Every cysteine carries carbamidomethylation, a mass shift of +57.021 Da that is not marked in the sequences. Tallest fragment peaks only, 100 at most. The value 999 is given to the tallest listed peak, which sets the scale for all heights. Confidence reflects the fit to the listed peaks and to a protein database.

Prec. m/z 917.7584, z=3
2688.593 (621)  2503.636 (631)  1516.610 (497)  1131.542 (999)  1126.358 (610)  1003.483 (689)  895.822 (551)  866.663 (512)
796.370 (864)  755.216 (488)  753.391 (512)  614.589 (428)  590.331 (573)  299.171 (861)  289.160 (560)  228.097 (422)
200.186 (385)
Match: INAVM(ox)PDGTAVTTM(ox)DAQSYYTTVGGR
Estimated confidence: 0.60
Measured neutral mass: 2750.253 Da
Fragment ions:
- y3, 289.160
- b3, 299.171
- y6, 590.331
- y7, 753.391
- b8-H2O, 796.370
- y9, 1003.483
- y10, 1131.542

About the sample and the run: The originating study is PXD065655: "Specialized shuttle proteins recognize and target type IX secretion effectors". The sample originates from Flavobacterium johnsoniae. Sample details: strain: CJ1827 (streptomycin-resistant derivative of ATCC 17061); material: cell lysate; medium: Casitone Yeast Extract (CYE); extract: anti-GFP co-immunoprecipitation after DSSO cross-linking. The digestion used trypsin. The instrument used was Q Exactive Plus. Where isotope peaks gave a fragment's charge, it was converted to its singly charged m/z.